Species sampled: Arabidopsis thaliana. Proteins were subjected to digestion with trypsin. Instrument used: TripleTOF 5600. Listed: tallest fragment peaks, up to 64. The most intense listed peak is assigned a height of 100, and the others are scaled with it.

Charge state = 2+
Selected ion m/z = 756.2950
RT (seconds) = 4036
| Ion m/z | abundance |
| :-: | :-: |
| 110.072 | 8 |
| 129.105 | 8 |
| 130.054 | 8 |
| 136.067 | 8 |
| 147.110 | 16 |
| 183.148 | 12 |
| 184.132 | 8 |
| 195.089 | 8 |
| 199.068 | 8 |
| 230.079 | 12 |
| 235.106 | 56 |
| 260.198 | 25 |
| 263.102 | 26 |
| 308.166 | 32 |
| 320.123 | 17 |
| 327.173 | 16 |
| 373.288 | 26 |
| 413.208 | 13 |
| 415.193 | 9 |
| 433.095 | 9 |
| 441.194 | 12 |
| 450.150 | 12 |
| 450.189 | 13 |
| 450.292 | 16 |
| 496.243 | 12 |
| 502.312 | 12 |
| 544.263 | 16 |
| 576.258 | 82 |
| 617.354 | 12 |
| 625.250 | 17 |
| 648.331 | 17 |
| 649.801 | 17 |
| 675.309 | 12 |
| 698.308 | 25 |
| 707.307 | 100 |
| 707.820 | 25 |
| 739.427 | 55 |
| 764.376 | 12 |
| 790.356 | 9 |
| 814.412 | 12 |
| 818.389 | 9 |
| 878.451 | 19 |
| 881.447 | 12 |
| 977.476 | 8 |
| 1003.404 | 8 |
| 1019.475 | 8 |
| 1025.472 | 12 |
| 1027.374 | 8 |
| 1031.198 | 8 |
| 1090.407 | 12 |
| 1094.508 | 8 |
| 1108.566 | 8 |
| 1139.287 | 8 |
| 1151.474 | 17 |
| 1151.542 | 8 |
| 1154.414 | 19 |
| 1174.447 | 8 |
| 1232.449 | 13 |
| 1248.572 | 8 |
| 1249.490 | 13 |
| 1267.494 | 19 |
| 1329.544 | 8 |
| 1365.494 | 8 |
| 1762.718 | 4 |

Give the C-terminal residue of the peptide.
Lysine (K)

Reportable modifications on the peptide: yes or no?
Yes, as follows: phosphorylation on S4, oxidation on M5 and oxidation on M7.

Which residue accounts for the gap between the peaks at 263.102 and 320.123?
Spacing 57.021 -> glycine (G), residue mass 57.021.

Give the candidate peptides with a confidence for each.
* DFGS[Phospho]M[Oxidation]NM[Oxidation]DELLK, probability 0.99

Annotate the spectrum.
- precursor-H3PO4²⁺, 707.307
- y10-H3PO4²⁺, 576.258
- a2, 235.106
- b2, 263.102
- y3, 373.288
- y2, 260.198
- y7, 878.451
- b10-H3PO4, 1154.414
- b11-H3PO4, 1267.494
- b3, 320.123
- y10²⁺, 625.250
- y11-H3PO4²⁺, 649.801
- y10-NH3, 1232.449
- y10, 1249.490
- y5, 617.354
- y6, 764.376
- y8, 1025.472
- y9-H3PO4, 1094.508
- b9, 1139.287
- y9-H2O, 1174.447
- b11, 1365.494

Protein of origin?
ABSCISIC ACID-INSENSITIVE 5-like protein 4 (ABF1, Q9M7Q5), residues 47 to 58 (shared; other genes: 14).

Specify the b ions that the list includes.
b2, b3, b9 and b11.

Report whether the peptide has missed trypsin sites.
Missed cleavages: none.

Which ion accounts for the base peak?
mz=707.307; ion=precursor-H3PO4²⁺; description=the whole peptide after loss of phosphoric acid